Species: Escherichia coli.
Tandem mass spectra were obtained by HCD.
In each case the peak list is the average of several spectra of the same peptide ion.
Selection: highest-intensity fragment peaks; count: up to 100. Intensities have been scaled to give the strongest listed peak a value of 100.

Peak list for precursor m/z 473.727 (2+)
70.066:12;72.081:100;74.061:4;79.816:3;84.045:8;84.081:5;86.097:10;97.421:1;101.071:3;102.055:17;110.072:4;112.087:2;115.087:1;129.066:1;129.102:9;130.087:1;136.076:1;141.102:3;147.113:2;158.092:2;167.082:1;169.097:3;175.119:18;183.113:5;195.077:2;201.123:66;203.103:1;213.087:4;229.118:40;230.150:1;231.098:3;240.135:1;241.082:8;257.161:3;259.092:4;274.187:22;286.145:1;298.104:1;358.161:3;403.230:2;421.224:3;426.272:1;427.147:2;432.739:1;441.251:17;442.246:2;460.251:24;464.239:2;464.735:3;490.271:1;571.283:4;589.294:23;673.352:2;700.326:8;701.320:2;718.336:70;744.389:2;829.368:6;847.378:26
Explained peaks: 72.081 is imm. V, 718.336 is y6, 201.123 is a2, 229.118 is b2, 847.378 is y7, 460.251 is y4, 589.294 is y5, 274.187 is y2, 175.119 is y1, 102.055 is imm. E, 241.082 is int EE-H2O, 700.326 is y6-H2O, 84.045 is imm. E-H2O, 829.368 is y7-H2O, 259.092 is int EE, 571.283 is y5-H2O, 231.098 is int EE-CO, 358.161 is b3, 257.161 is y2-NH3, 158.092 is y1-NH3, 701.320 is y6-H2O M+1, 403.230 is y3, 442.246 is y4-H2O, 112.087 is imm. R-NH3, 286.145 is y5-H2O(2+)
Sequence: VEEEGEVR
Estimated probability: 0.99
Formula: C38H63N11O17 | Monoisotopic mass: 945.4403 Da | From protein: Sulfite reductase [NADPH] flavoprotein alpha-component (cysJ, P38038) | Protein positions: 429-436 | Species: Escherichia coli